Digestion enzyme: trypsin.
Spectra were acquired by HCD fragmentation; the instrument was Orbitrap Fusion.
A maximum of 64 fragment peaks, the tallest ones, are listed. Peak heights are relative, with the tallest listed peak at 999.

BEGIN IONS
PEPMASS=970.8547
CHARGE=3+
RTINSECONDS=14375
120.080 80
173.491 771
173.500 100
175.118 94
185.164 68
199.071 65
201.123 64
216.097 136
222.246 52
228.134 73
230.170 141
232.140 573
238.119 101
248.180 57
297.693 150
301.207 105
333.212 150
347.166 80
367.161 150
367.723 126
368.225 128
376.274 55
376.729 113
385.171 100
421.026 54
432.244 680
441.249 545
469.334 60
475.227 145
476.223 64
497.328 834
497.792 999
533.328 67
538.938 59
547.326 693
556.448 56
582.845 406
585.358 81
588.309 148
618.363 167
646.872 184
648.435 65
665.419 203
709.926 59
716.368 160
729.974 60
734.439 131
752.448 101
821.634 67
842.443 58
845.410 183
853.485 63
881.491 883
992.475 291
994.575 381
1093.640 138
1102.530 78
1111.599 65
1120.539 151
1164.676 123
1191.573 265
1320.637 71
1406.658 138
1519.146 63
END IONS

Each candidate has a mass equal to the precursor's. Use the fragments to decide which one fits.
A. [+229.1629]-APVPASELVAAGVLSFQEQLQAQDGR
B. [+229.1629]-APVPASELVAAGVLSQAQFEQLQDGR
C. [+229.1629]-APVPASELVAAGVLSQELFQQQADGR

Option B.

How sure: confident
Marked peaks: 175.118 (y1 +R); 232.140 (y2 +G); 347.166 (y3 +D); 475.227 (y4 +Q); 238.119 (y4^2); 588.309 (y5 +L); 716.368 (y6 +Q); 845.410 (y7 +E); 992.475 (y8 +F); 1120.539 (y9 +Q); 1191.573 (y10 +A); 1406.658 (y12 +SQ); 301.207 (b1 +[+229.1629]-A); 497.328 (b3 +PV); 665.419 (b5 +PA); 752.448 (b6 +S); 881.491 (b7 +E); 994.575 (b8 +L); 1093.640 (b9 +V); 1164.676 (b10 +A); 1102.530 (y9-18); 734.439 (b6-18); 469.334 (a3); 201.123 (internal-LS); 216.097 (internal-SQ); 228.134 (internal-AGV); 385.171 (internal-PASE); 120.080 (imm F); 230.170 (whole tag)